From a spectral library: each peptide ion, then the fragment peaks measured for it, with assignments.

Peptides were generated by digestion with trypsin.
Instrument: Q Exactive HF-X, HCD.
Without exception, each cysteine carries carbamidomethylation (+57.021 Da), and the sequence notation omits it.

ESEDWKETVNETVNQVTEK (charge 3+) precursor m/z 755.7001
<peaks>
• [102.057, 41.2] [a1]
• [120.083, 13.1]
• [129.104, 26.3] [y1-H2O]
• [136.078, 11.7]
• [147.115, 25.7] [y1]
• [159.094, 30.6] [W immonium]
• [171.079, 12.9]
• [173.131, 16.1] [int. TV-CO]
• [175.121, 18.3]
• [187.147, 20.1]
• [189.090, 17.9] [a2]
• [195.092, 12.2]
• [197.131, 12.6]
• [199.074, 30.5] [b2-H2O]
• [201.126, 12.9] [int. TV]
• [214.121, 11.0] [int. VN]
• [215.142, 20.8]
• [216.101, 14.3] [int. NE-CO]
• [217.085, 20.4] [b2]
• [226.085, 14.7] [int. NE-H2O]
• [233.168, 10.9]
• [243.112, 13.0] [int. NQ]
• [244.096, 25.2] [int. NE]
• [258.148, 11.2] [y2-H2O]
• [276.160, 11.9] [y2]
• [327.134, 12.8] [int. NET-H2O]
• [328.117, 14.5] [b3-H2O]
• [330.170, 12.6] [int. ETV]
• [345.144, 10.5] [int. NET]
• [367.141, 14.5]
• [377.208, 48.0] [y3]
• [443.147, 15.9] [b4-H2O]
• [476.277, 23.5] [y4]
• [478.259, 11.9]
• [480.225, 25.5]
• [496.271, 10.5]
• [601.231, 12.4]
• [604.337, 15.5] [y5]
• [629.227, 16.1] [b5-H2O]
• [643.290, 45.5]
• [699.321, 10.3]
• [701.356, 16.0] [y6-NH3]
• [712.414, 11.3]
• [718.383, 100.0] [y6]
• [817.452, 65.7] [y7]
• [833.415, 20.1]
• [865.432, 15.4]
• [874.420, 11.6]
• [886.373, 14.2] [b7-H2O]
• [890.438, 43.1]
• [918.501, 60.6] [y8]
• [935.472, 15.2]
• [936.471, 17.5]
• [969.410, 15.4]
• [987.415, 23.4] [b8-H2O]
• [1008.509, 10.6]
• [1047.542, 20.6] [y9]
• [1053.504, 12.0]
• [1068.486, 11.0]
• [1086.489, 14.8] [b9-H2O]
• [1094.594, 10.3]
• [1110.529, 19.3]
• [1161.590, 26.4] [y10]
• [1296.603, 13.1]
</peaks>
Certainty: 99%

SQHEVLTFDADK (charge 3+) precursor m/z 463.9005
<peaks>
• [102.057, 7.6] [E immonium]
• [110.073, 40.9] [H immonium]
• [120.083, 100.0] [F immonium]
• [129.104, 38.2] [y1-H2O]
• [130.088, 26.5] [y1-NH3]
• [136.078, 16.8]
• [147.115, 38.9] [y1]
• [175.122, 8.4]
• [176.110, 6.7]
• [185.167, 5.9]
• [203.070, 6.2]
• [204.137, 11.5]
• [207.115, 6.4]
• [215.142, 40.8]
• [221.131, 19.9]
• [233.168, 27.2]
• [235.112, 9.7]
• [243.137, 18.1]
• [249.128, 6.2]
• [251.106, 49.5]
• [258.148, 6.4]
• [262.143, 11.5] [y2]
• [267.113, 6.5]
• [277.143, 13.2]
• [279.101, 30.6]
• [324.166, 10.6]
• [333.182, 16.4] [y3]
• [347.197, 6.8]
• [350.139, 7.3]
• [353.159, 6.9] [b3]
• [359.209, 37.6]
• [364.154, 6.0] [int. TFD]
• [392.187, 14.2]
• [425.894, 6.5]
• [441.222, 23.3]
• [448.210, 27.1] [y4]
• [458.280, 25.1]
• [482.206, 23.9] [b4]
• [484.221, 21.7]
• [499.294, 7.0]
• [510.263, 14.5] [y9-H2O(2+)]
• [522.756, 9.1]
• [558.275, 8.6]
• [568.326, 9.2]
• [571.367, 41.5]
• [581.275, 28.6] [b5]
• [588.343, 18.8]
• [595.281, 26.4] [y5]
• [611.375, 7.8]
• [631.292, 25.6]
• [647.324, 11.1]
• [676.342, 8.1]
• [677.339, 15.6] [b6-NH3]
• [682.349, 18.0]
• [683.353, 46.3]
• [694.360, 6.5] [b6]
• [696.330, 26.3] [y6]
• [724.458, 7.1]
• [744.378, 21.6]
• [777.403, 6.4] [b7-H2O]
• [778.397, 7.4]
• [794.387, 8.5]
• [811.393, 9.1]
• [812.397, 52.1]
</peaks>
Certainty: 99%

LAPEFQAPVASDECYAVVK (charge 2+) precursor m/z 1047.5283
<peaks>
• [129.104, 3.9] [y1-H2O]
• [136.077, 4.3] [Y immonium]
• [147.115, 5.4] [y1]
• [148.624, 4.1]
• [175.122, 3.7]
• [199.111, 7.0] [int. PE-CO]
• [227.106, 39.2] [int. PE]
• [246.184, 8.0] [y2]
• [276.138, 6.6] [int. FQ]
• [298.143, 4.5] [int. APE]
• [300.934, 5.2]
• [304.167, 3.8]
• [345.256, 4.0] [y3]
• [346.179, 4.5]
• [347.177, 7.9] [int. FQA]
• [362.140, 5.4]
• [374.176, 28.4] [int. PEF]
• [380.150, 9.1]
• [391.202, 6.7]
• [411.228, 4.3] [b4]
• [445.214, 4.0] [int. APEF]
• [474.240, 3.7]
• [475.225, 7.6]
• [493.236, 4.6]
• [502.236, 29.9] [int. PEFQ]
• [530.306, 4.1] [a5]
• [545.280, 8.5]
• [556.250, 4.8]
• [558.303, 5.6] [b5]
• [573.274, 42.4] [int. PEFQA]
• [644.315, 6.8]
• [658.366, 4.5] [a6]
• [669.332, 6.3] [y12(2+)]
• [674.356, 5.1]
• [686.359, 13.0] [b6]
• [729.405, 5.6] [a7]
• [739.393, 5.0] [y6]
• [740.375, 4.0] [b7-NH3]
• [757.398, 17.7] [b7]
• [769.396, 4.6]
• [801.430, 3.7]
• [829.453, 4.5]
• [840.437, 4.2]
• [862.424, 9.8]
• [868.436, 6.0] [y7]
• [955.467, 30.8] [y17(2+)]
• [983.463, 4.2] [y8]
• [993.405, 6.0]
• [1038.519, 4.4] [parent-H2O(2+)]
• [1044.544, 4.0]
• [1070.494, 12.4] [y9]
• [1071.475, 3.9]
• [1092.475, 7.1]
• [1141.536, 12.2] [y10]
• [1173.592, 5.1]
• [1191.550, 5.0]
• [1240.604, 4.5] [y11]
• [1337.658, 100.0] [y12]
• [1408.695, 31.2] [y13]
• [1416.719, 4.6]
• [1487.761, 6.2]
• [1519.727, 7.6] [y14-NH3]
• [1536.756, 8.7] [y14]
• [1683.809, 4.9]
</peaks>
Certainty: 99%

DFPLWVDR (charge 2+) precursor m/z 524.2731
<peaks>
• [110.073, 14.8]
• [120.083, 45.6] [F immonium]
• [129.067, 3.5]
• [129.104, 10.9]
• [130.066, 3.4]
• [130.088, 6.4]
• [136.078, 12.9]
• [147.115, 12.3]
• [157.136, 7.4]
• [159.093, 7.4] [W immonium]
• [173.131, 3.3]
• [175.090, 7.8]
• [175.121, 31.4] [y1]
• [183.152, 59.1] [int. PL-CO]
• [185.131, 6.3]
• [189.089, 5.2]
• [190.090, 3.6]
• [191.120, 14.6]
• [197.130, 3.1]
• [199.183, 17.8]
• [200.142, 8.0]
• [201.126, 11.4]
• [209.142, 6.1]
• [211.147, 32.0] [int. PL]
• [217.100, 5.5]
• [219.115, 24.7]
• [227.179, 6.6]
• [235.111, 94.6] [a2]
• [237.137, 3.8]
• [245.094, 3.6] [b2-H2O]
• [260.201, 3.9]
• [263.107, 9.9] [b2]
• [290.153, 21.3] [y2]
• [300.943, 5.6]
• [347.171, 3.8]
• [360.158, 5.7] [b3]
• [375.242, 3.6]
• [389.220, 20.7] [y3]
• [393.224, 57.6] [y6(2+)]
• [397.231, 5.9] [int. PLW]
• [403.237, 3.3]
• [417.392, 3.7]
• [423.260, 3.0]
• [446.244, 7.3]
• [487.724, 3.0]
• [545.311, 22.4]
• [575.301, 100.0] [y4]
• [603.331, 3.2]
• [644.382, 21.9]
• [647.797, 4.7]
• [683.311, 6.5]
• [688.386, 46.9] [y5]
• [717.413, 4.1]
• [757.469, 9.3]
• [758.460, 4.2]
• [785.441, 81.9] [y6]
• [812.474, 7.7]
• [814.442, 3.2]
• [818.430, 6.1]
• [820.466, 3.9]
• [828.506, 15.3]
• [830.501, 5.1]
• [894.444, 3.0]
• [899.534, 3.9]
</peaks>
Certainty: 98%

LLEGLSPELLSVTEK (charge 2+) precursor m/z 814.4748
<peaks>
• [102.057, 6.4] [E immonium]
• [104.054, 9.7]
• [120.082, 10.2]
• [129.104, 75.9] [y1-H2O]
• [136.077, 6.9]
• [147.115, 12.9] [y1]
• [159.094, 8.6]
• [175.092, 8.4]
• [181.063, 8.3]
• [199.183, 39.9] [a2]
• [203.087, 9.2]
• [217.085, 38.1]
• [227.178, 35.4] [b2]
• [228.174, 6.2]
• [243.137, 8.2]
• [244.112, 13.1]
• [245.080, 100.0]
• [261.094, 12.3]
• [261.127, 9.0]
• [270.111, 9.7]
• [279.137, 14.1]
• [294.185, 25.3]
• [300.159, 15.0] [int. LEG]
• [316.118, 95.3]
• [332.131, 10.0]
• [343.180, 9.9]
• [369.181, 6.2]
• [373.156, 9.4]
• [374.254, 10.4]
• [377.208, 7.2] [y3]
• [398.721, 9.1]
• [401.153, 6.3]
• [405.218, 10.0]
• [413.245, 12.9] [b4]
• [423.229, 11.5]
• [447.161, 10.9]
• [472.221, 5.8]
• [498.338, 6.8]
• [500.212, 5.8]
• [503.257, 11.3]
• [508.293, 8.3] [y9(2+)]
• [536.316, 9.0]
• [563.312, 11.7] [y5]
• [576.204, 8.4]
• [628.319, 7.1]
• [698.854, 7.5]
• [699.372, 6.4]
• [729.365, 6.5]
• [762.902, 22.0]
• [796.434, 46.6]
• [840.948, 11.4]
• [897.483, 24.9]
• [933.989, 21.7]
• [989.496, 6.7]
• [996.552, 6.9]
• [998.514, 11.9]
• [1015.579, 45.0] [y9]
• [1064.033, 6.9]
• [1099.548, 8.0]
• [1102.611, 32.6] [y10]
• [1127.593, 6.5]
• [1272.722, 12.7] [y12]
• [1396.699, 43.3]
• [1401.767, 9.7] [y13]
</peaks>
Certainty: 99%

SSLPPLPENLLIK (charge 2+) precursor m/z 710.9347
<peaks>
• [120.083, 16.9]
• [129.104, 7.6] [y1-H2O]
• [130.067, 2.1]
• [130.088, 3.4] [y1-NH3]
• [132.083, 2.2]
• [136.078, 16.8]
• [141.104, 2.4]
• [145.063, 2.9]
• [147.115, 8.5] [y1]
• [159.093, 4.7]
• [169.100, 3.0]
• [175.074, 1.8] [b2]
• [175.121, 4.7]
• [183.152, 5.8] [int. LP-CO]
• [186.126, 16.1]
• [187.089, 2.8]
• [191.084, 16.1]
• [201.125, 2.1] [int. SL]
• [211.147, 4.2] [int. LP]
• [214.122, 5.0]
• [216.101, 1.9]
• [216.137, 2.5]
• [219.152, 3.5]
• [243.135, 2.2]
• [247.147, 2.6]
• [254.153, 1.7]
• [260.200, 5.9] [y2]
• [270.148, 9.1] [b3-H2O]
• [272.127, 4.3]
• [286.143, 2.7]
• [296.164, 2.7]
• [308.201, 4.9] [int. LPP]
• [322.159, 10.9]
• [350.154, 8.3]
• [373.176, 2.0]
• [385.214, 1.8] [b4]
• [413.760, 1.7] [y7(2+)]
• [421.193, 1.7]
• [454.233, 2.7] [int. LPEN]
• [518.831, 4.5] [y9(2+)]
• [541.290, 4.8]
• [567.358, 100.0] [y10(2+)]
• [688.355, 2.2]
• [689.362, 2.7]
• [759.398, 4.6]
• [760.403, 4.8]
• [761.422, 5.2]
• [826.514, 13.1] [y7]
• [851.480, 1.7]
• [874.499, 4.9]
• [875.413, 3.6]
• [908.984, 1.7]
• [939.606, 2.3] [y8]
• [958.526, 3.5]
• [987.598, 4.0]
• [989.453, 9.1]
• [990.459, 13.8]
• [1036.655, 14.1] [y9]
• [1088.524, 3.5]
• [1089.528, 6.2]
• [1133.707, 13.0] [y10]
• [1146.628, 4.6]
• [1235.597, 2.1]
• [1236.600, 4.4]
</peaks>
Certainty: 99%